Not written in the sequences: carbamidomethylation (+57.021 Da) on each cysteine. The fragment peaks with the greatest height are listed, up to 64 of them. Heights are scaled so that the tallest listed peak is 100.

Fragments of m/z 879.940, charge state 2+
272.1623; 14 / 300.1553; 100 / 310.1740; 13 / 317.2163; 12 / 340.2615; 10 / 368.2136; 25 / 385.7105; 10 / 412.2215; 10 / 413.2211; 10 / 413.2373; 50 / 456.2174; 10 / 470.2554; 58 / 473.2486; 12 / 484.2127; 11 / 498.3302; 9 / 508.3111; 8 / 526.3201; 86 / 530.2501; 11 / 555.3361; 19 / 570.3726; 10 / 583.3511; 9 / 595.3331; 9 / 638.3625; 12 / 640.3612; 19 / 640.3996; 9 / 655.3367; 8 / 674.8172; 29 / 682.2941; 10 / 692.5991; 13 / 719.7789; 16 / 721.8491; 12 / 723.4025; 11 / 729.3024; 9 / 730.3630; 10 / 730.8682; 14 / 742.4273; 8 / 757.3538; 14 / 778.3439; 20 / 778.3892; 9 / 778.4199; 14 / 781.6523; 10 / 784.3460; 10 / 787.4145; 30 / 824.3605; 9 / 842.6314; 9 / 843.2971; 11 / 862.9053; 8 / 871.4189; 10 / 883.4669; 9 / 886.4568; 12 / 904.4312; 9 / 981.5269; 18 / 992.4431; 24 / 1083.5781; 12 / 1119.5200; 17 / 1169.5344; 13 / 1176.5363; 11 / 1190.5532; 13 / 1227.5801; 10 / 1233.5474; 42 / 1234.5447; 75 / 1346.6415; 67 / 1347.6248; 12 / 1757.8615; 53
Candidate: GEILIGGQNVTM[Oxidation]GYYK, near certain, 99%
Mods: oxidation on M12 | Intensity explained: 46% | Cleavages seen: 8 of 15 | Taxon: Bos taurus | Observed mass: 1757.865 Da | Stretches of unproven order: G1-I3, Q8-V10, T11-G13, Y15-K16
Peak annotations: 300.1553 is b3, 526.3201 is b5, 1346.6415 is y12, 413.2373 is b4, 1233.5474 is y11, 778.3439 is y6, 640.3612 is b7, 981.5269 is b10, 1119.5200 is y9, 272.1623 is a3, 730.8682 is y13^2+ isotope, 310.1740 is y2, 473.2486 is y3, 721.8491 is y13-NH3^2+, 1176.5363 is y10, 340.2615 is int(ILI), 871.4189 is precursor-NH3^2+, 730.3630 is y13^2+, 456.2174 is y3-NH3, 778.3892 is y14-NH3^2+, 498.3302 is a5, 583.3511 is b6, 508.3111 is b5-H2O

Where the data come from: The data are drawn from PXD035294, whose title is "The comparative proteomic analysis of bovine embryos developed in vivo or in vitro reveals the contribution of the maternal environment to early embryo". The sample was sourced from Bos taurus. Conditions of this sample: material: pool of 4 embryos; time: blastocyst. Protease for the digest: trypsin. Acquisition was done on timsTOF.